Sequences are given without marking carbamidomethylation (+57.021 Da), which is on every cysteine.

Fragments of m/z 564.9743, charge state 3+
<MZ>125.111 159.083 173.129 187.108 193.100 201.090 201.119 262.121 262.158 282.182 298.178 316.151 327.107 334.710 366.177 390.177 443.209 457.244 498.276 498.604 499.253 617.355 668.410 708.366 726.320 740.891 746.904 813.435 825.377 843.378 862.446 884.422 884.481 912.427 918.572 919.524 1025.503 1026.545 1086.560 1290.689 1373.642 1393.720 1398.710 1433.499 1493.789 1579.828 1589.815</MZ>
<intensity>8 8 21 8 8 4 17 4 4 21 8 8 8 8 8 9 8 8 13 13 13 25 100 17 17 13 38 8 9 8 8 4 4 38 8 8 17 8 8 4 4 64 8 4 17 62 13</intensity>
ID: LSVCSIDHLPSLVPR
Reliability: 90%
PTMs: only the fixed ones | Elemental formula: C74H125N21O22S | Monoisotopic mass: 1691.9029 Da | Explained intensity: 59% | Backbone bonds with an ion: 6 of 14 | Observed mass: 1691.901 Da
Ions assigned: 173.13: a2, 187.11: internal-SV, 282.18: b3-H2O, 298.18: internal-LPS, 316.15: internal-SID, 334.71: y6++, 366.18: internal-IDH, 617.36: y11++, 668.41: y6, 746.90: y13++, 912.43: b8, 1025.50: b9, 1393.72: y12, 1579.83: y14

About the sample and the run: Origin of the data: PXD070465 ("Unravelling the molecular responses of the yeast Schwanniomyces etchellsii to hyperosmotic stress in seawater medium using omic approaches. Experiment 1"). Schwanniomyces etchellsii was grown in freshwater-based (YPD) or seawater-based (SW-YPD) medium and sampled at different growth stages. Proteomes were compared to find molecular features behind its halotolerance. Sample conditions: organism: Schwanniomyces etchellsii; strain: CECT 11406; material: yeast cells. Cleaved with trypsin. Instrument of acquisition: TripleTOF 6600+.